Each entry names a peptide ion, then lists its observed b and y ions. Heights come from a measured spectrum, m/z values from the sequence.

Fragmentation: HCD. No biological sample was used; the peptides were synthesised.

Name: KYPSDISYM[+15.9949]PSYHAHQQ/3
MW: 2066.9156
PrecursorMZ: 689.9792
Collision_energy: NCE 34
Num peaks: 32
147.076 21 y1
275.135 28 y2
292.166 33 b2
310.649 4 y5 2+
389.218 2 b3
392.180 2 y6 2+
396.200 4 b7 2+
412.194 50 y3
435.696 2 y7 2+
483.231 28 y4
484.223 24 y8 2+
557.740 6 y9 2+
591.277 10 b5
620.290 30 y5
639.272 5 y10 2+
682.788 5 y11 2+
704.361 7 b6
783.353 17 y6
791.393 20 b7
793.353 7 b13 2+
796.844 3 y13 2+
828.872 2 b14 2+
840.360 6 y14 2+
870.385 13 y7
888.886 8 y15 2+
897.401 2 b15 2+
954.457 13 b8
967.438 100 y8
1101.492 3 b9
1114.474 9 y9
1277.537 4 y10
1364.569 5 y11

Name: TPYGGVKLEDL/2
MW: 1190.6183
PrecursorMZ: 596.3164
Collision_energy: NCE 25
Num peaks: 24
132.102 12 y1
199.108 27 b2
247.129 22 y2
362.171 14 b3
376.171 4 y3
408.734 1 b8 2+
419.193 6 b4
473.256 13 b9 2+
476.214 2 b5
489.255 4 y4
497.266 23 y9 2+
530.769 47 b10 2+
545.793 100 y10 2+
575.282 8 b6
617.350 11 y5
703.377 5 b7
716.419 4 y6
773.440 15 y7
816.461 9 b8
830.462 49 y8
945.504 21 b9
993.525 53 y9
1060.531 9 b10
1090.578 3 y10

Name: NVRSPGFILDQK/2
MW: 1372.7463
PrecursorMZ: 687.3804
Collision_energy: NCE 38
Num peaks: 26
147.113 29 y1
214.119 5 b2
275.171 33 y2
306.167 1 b6 2+
370.220 19 b3
379.701 9 b7 2+
390.198 23 y3
436.243 5 b8 2+
457.252 13 b4
492.785 1 b9 2+
503.282 14 y4
550.298 2 b10 2+
611.326 14 b6
614.328 1 b11 2+
616.366 5 y5
630.359 1 y11 2+
758.394 74 b7
763.435 1 y6
820.456 2 y7
871.478 54 b8
917.509 4 y8
984.562 22 b9
1004.541 2 y9
1099.589 100 b10
1160.642 2 y10
1227.648 9 b11